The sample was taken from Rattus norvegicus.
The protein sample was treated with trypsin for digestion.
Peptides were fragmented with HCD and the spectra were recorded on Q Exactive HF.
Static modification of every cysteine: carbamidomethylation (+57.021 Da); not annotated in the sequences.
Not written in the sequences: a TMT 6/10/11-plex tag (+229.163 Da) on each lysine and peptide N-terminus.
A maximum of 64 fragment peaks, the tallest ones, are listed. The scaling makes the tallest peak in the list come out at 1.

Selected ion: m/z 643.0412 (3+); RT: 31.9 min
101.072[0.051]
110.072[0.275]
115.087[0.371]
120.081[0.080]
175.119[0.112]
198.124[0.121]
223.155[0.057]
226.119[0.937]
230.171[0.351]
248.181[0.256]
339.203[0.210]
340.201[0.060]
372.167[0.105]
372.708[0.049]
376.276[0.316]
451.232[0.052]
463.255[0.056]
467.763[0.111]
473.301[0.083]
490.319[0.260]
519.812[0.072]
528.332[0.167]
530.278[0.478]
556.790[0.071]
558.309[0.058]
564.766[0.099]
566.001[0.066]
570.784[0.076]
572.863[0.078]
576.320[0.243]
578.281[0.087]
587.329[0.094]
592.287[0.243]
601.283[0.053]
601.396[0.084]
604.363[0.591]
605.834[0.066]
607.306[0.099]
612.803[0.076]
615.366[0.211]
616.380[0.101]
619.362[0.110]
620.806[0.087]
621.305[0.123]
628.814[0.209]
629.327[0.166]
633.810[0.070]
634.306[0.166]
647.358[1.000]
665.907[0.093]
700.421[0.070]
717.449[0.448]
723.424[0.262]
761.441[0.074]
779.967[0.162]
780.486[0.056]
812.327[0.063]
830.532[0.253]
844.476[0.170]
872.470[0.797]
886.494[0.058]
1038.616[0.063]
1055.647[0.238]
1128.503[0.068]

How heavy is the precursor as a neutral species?
Evaluating 3 × (m/z − 1.00728) gives 1926.102 Da.

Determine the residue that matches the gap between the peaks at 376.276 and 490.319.
For a gap of 114.043, the match is asparagine (N), with residue mass 114.043.

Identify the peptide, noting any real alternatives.
1) TSGTAPQPQLLNNK (0.99)

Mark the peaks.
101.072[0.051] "Q immonium"
110.072[0.275] "unassigned"
115.087[0.371] "unassigned"
120.081[0.080] "unassigned"
175.119[0.112] "unassigned"
198.124[0.121] "int(PQ-28)"
223.155[0.057] "unassigned"
226.119[0.937] "int(PQ)"
230.171[0.351] "whole tag"
248.181[0.256] "unassigned"
339.203[0.210] "int(PQL)"
340.201[0.060] "unassigned"
372.167[0.105] "unassigned"
372.708[0.049] "unassigned"
376.276[0.316] "y_1"
451.232[0.052] "int(PQPQ)"
463.255[0.056] "unassigned"
467.763[0.111] "unassigned"
473.301[0.083] "unassigned"
490.319[0.260] "y_2"
519.812[0.072] "y_7-17(2+)"
528.332[0.167] "unassigned"
530.278[0.478] "unassigned"
556.790[0.071] "unassigned"
558.309[0.058] "b_4-18"
564.766[0.099] "unassigned"
566.001[0.066] "unassigned"
570.784[0.076] "unassigned"
572.863[0.078] "unassigned"
576.320[0.243] "b_4"
578.281[0.087] "unassigned"
587.329[0.094] "unassigned"
592.287[0.243] "unassigned"
601.283[0.053] "unassigned"
601.396[0.084] "unassigned"
604.363[0.591] "y_3"
605.834[0.066] "unassigned"
607.306[0.099] "unassigned"
612.803[0.076] "unassigned"
615.366[0.211] "unassigned"
616.380[0.101] "unassigned"
619.362[0.110] "a_5"
620.806[0.087] "unassigned"
621.305[0.123] "unassigned"
628.814[0.209] "unassigned"
629.327[0.166] "unassigned"
633.810[0.070] "unassigned"
634.306[0.166] "unassigned"
647.358[1.000] "b_5"
665.907[0.093] "unassigned"
700.421[0.070] "y_4-17"
717.449[0.448] "y_4"
723.424[0.262] "unassigned"
761.441[0.074] "unassigned"
779.967[0.162] "unassigned"
780.486[0.056] "unassigned"
812.327[0.063] "unassigned"
830.532[0.253] "y_5"
844.476[0.170] "a_7"
872.470[0.797] "b_7"
886.494[0.058] "unassigned"
1038.616[0.063] "y_7-17"
1055.647[0.238] "y_7"
1128.503[0.068] "unassigned"

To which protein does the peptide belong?
leucine--tRNA ligase (Lars2, A0A8I5ZU78), residues 706 to 719 (other genes whose proteins hold it: 1).

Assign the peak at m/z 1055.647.
What appears at m/z 1055.647 is y_7, namely the last 7 residues (PQLLNNK), charge 1+.

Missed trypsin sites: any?
The peptide contains none.